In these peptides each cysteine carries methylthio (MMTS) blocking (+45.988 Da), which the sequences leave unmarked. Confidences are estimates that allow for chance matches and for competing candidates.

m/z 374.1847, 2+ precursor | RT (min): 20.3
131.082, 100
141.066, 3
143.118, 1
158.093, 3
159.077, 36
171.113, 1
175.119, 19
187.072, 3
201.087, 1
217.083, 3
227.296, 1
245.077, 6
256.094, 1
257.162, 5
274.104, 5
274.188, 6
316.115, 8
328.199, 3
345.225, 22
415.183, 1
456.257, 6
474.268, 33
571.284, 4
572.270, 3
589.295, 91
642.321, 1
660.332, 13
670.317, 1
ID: SADEAVR (high, 99%)
Modifications: none
Elemental formula: C29H50N10O13
Share of listed intensity explained: 99%
Bonds covered: 6 of 6
Neutral mass: 746.355 Da
Ions assigned:
175.119 y1
274.188 y2
345.225 y3
474.268 y4
589.295 y5
660.332 y6
159.077 b2
274.104 b3
158.093 y1-NH3
257.162 y2-NH3
328.199 y3-NH3
456.257 y4-H2O
571.284 y5-H2O
572.270 y5-NH3
642.321 y6-H2O
141.066 b2-H2O
256.094 b3-H2O
131.082 a2
143.118 int(AV-CO)
171.113 int(AV)
187.072 int(AD)
201.087 int(EA)
217.083 int(DE-CO)
245.077 int(DE)
316.115 int(ADE)
415.183 int(DEAV)

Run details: Derived from Arabidopsis thaliana. Conditions of this sample: strain: Col-0; material: seedlings, 7-day-old; extract: streptavidin pull-down of biotinylated proteins, on-bead trypsin digest. The enzyme used for digestion was trypsin. MS/MS on Orbitrap Exploris 480, fragmentation by HCD.